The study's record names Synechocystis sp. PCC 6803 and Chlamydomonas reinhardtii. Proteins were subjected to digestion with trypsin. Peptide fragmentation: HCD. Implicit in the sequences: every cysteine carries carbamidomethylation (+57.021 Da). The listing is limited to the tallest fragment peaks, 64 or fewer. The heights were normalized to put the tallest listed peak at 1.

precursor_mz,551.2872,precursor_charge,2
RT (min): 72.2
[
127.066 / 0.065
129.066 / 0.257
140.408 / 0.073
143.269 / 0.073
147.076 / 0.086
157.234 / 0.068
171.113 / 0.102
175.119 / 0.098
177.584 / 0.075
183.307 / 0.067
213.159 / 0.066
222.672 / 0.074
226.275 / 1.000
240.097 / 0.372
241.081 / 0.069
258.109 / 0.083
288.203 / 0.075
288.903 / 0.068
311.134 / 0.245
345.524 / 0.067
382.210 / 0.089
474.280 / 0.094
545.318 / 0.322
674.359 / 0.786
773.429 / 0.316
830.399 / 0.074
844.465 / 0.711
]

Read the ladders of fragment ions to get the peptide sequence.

The precursor has m/z 551.2872 and charge 2+, which gives a neutral mass of 1100.560 Da.

For the y series, read from the C-terminus and start from water plus a proton (19.018):
y1 175.119: +156.101 = R
y2 288.203: +113.084 = L/I
y3 474.280: +186.077 = W
y4 545.318: +71.038 = A
y5 674.359: +129.041 = E
y6 773.429: +99.070 = V
y7 844.465: +71.036 = A
Delta (MH+ - last y): 257.10 = maybe A + W, or C(+57.02) + P, or E + Q; order not shown

These singly charged ions give only part of the sequence: [257.10]AVEAWLR. Any L could be I.

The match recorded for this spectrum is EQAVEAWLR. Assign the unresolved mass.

EQ weighs 257.101, for the gap of 257.10.
The whole peptide comes to 1100.561 Da, against 1100.560 measured.

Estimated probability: 0.99
Peaks accounted for:
674.359  y5
844.465  y7
240.097  b2-H2O
545.318  y4
773.429  y6
311.134  b3-H2O
171.113  internal AV
175.119  y1
474.280  y3
258.109  b2
288.203  y2
241.081  b2-NH3